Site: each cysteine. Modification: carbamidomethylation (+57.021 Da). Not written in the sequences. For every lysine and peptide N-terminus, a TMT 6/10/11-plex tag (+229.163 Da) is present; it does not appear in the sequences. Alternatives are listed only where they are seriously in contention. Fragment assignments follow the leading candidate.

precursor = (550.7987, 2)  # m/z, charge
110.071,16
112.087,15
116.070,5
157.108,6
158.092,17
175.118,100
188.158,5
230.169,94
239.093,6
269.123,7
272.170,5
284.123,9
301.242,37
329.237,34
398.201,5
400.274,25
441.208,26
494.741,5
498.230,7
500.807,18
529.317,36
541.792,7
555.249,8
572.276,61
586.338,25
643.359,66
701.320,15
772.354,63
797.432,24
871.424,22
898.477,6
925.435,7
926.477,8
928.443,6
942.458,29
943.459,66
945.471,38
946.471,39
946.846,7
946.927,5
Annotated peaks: 112.09 is imm R-NH3 | 157.11 is y1-H2O | 158.09 is y1-NH3 | 175.12 is y1 | 230.17 is intact tag | 269.12 is int(GGPG) | 284.12 is int(PGE) | 301.24 is a1 | 329.24 is b1 | 400.27 is b2 | 441.21 is y4-NH3 | 498.23 is y5-NH3 | 529.32 is b3 | 541.79 is precursor-H2O^2 | 555.25 is y6-NH3 | 572.28 is y6 | 586.34 is b4 | 643.36 is b5 | 701.32 is y7 | 772.35 is y8 | 797.43 is b7 | 898.48 is a8 | 926.48 is b8
Top hit: VAEGGPGER [almost certain]
Modified residues: only the fixed ones
Molecular formula: C43[13C]4H78N13[15N]O16
Protein match: Axonemal inner arm dynein I1/f subunit (FAP120, A8I2N3)
Protein positions: 177-185
Observed mass: 1099.583 Da
Residues whose order the peaks leave open: P6-G7

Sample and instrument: Species sampled: Chlamydomonas reinhardtii. Conditions of this sample: method: TMT 6-plex, Q Exactive Plus. The digest was prepared with trypsin. Fragmentation = HCD.